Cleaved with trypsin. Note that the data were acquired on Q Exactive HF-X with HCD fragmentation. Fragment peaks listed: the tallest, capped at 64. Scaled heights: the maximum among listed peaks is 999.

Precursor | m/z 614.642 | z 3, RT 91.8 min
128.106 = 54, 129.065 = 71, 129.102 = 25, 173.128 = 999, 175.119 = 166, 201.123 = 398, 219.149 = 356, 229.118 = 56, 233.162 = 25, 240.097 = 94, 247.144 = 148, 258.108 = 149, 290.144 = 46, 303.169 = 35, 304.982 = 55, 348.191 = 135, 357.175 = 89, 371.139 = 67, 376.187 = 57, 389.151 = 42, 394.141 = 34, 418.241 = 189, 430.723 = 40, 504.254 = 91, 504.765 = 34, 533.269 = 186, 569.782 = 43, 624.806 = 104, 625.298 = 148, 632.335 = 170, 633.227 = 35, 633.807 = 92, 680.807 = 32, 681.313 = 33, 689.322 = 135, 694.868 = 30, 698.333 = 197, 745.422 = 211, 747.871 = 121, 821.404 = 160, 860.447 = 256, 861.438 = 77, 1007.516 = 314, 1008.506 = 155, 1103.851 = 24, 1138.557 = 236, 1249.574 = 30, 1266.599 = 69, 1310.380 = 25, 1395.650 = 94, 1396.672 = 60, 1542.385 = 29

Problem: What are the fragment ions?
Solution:
175.12,y_1 +R
290.14,y_2 +D
418.24,y_3 +K
533.27,y_4 +D
632.34,y_5 +V
745.42,y_6 +L
860.45,y_7 +D
430.72,y_7++
1007.52,y_8 +F
504.25,y_8++
1138.56,y_9 +M
569.78,y_9++
1266.60,y_10 +Q
633.81,y_10++
1395.65,y_11 +E
698.33,y_11++
747.87,y_12++ +V
821.40,y_13++ +F
201.12,b_2 +SL
348.19,b_3 +F
1249.57,y_10-NH3
624.81,y_10-H2O++
625.30,y_10-NH3++
689.32,y_11-H2O++
173.13,a_2
219.15,internal FV-CO
229.12,internal VE
240.10,internal EQ-H2O
247.14,internal FV
258.11,internal EQ
357.18,internal VEQ
371.14,internal EQM-H2O
376.19,internal FVE
389.15,internal EQM
394.14,internal MFD

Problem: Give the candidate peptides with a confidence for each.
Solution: SLFVEQMFDLVDKDR
ID confidence: firm, 99%